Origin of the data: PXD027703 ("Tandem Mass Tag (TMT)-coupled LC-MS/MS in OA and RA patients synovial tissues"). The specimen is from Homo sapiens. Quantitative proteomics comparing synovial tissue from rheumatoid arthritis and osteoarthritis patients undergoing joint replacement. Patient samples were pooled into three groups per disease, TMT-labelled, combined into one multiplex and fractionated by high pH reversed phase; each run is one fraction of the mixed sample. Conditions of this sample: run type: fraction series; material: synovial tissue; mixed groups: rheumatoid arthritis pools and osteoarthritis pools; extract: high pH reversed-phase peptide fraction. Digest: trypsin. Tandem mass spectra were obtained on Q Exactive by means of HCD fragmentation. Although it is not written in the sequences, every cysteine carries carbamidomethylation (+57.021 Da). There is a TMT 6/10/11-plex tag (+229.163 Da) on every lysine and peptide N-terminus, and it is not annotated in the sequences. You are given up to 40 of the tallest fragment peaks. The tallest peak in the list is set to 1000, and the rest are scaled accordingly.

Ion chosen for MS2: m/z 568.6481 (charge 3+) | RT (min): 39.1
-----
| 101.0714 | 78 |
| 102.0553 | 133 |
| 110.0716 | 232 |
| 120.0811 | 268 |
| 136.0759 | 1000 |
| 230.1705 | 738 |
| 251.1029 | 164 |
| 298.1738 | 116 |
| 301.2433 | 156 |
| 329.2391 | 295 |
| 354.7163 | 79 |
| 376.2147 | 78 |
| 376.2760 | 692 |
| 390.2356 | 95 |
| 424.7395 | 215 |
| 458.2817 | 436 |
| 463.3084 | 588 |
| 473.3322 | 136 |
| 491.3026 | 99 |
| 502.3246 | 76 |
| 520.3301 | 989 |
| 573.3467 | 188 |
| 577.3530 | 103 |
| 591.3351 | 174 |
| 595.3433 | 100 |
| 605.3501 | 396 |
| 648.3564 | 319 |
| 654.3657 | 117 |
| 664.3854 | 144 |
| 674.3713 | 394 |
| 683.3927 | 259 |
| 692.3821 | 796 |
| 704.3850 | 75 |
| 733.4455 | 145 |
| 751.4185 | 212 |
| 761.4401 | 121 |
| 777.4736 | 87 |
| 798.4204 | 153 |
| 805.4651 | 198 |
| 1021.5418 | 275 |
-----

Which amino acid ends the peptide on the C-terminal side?
It is lysine (K).

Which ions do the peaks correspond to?
y1 +K 376.2760
y2 +S 463.3084
y3 +G 520.3301
y4 +Y 683.3927
y5 +D 798.4204
b1 +V 329.2391
b2 +E 458.2817
b3 +F 605.3501
b4 +S 692.3821
b5 +L 805.4651
b7 +TD 1021.5418
y3-H2O 502.3246
b4-H2O 674.3713
a1 301.2433
a3 577.3530
a4 664.3854
a5 777.4736
immonium E 102.0553
immonium F 120.0811
immonium Y 136.0759
whole tag 230.1705

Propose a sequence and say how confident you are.
VEFSLTDYGSK, probability 0.99